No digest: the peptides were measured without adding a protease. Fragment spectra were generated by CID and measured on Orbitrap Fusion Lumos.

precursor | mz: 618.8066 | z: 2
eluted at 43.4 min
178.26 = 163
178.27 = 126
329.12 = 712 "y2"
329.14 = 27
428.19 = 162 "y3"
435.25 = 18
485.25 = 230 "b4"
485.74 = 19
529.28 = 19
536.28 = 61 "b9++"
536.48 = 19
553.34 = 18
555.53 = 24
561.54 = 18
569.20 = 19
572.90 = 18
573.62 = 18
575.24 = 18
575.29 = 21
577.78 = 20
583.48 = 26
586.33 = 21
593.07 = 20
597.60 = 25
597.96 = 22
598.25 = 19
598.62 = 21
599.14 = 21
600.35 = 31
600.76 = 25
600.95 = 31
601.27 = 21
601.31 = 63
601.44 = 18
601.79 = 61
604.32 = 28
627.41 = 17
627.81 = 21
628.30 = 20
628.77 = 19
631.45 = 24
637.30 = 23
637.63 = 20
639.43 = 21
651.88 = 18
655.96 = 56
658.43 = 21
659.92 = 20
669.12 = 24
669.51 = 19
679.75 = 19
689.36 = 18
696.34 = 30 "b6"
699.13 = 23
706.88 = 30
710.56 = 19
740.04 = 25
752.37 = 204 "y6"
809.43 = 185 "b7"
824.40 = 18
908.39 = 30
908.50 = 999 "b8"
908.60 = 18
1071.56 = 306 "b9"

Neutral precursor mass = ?
From (m/z − 1.00728) × 2 we get 1235.599 Da.

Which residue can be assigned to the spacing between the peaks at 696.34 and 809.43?
Gap: 113.09 | Match: leucine or isoleucine (L/I) | Residue mass: 113.08

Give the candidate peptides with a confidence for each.
1) REQAPNLVYM(+15.99) - confident

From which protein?
von Willebrand factor (VWF, P04275), residues 1597 to 1606.

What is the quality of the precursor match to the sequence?
The m/z should be 618.8057 in theory, so the error is +1.4 ppm.

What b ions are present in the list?
b4, b6, b7, b8 and b9.

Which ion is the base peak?
It is b8 at m/z 908.50: the first 8 residues (REQAPNLV), charge 1+.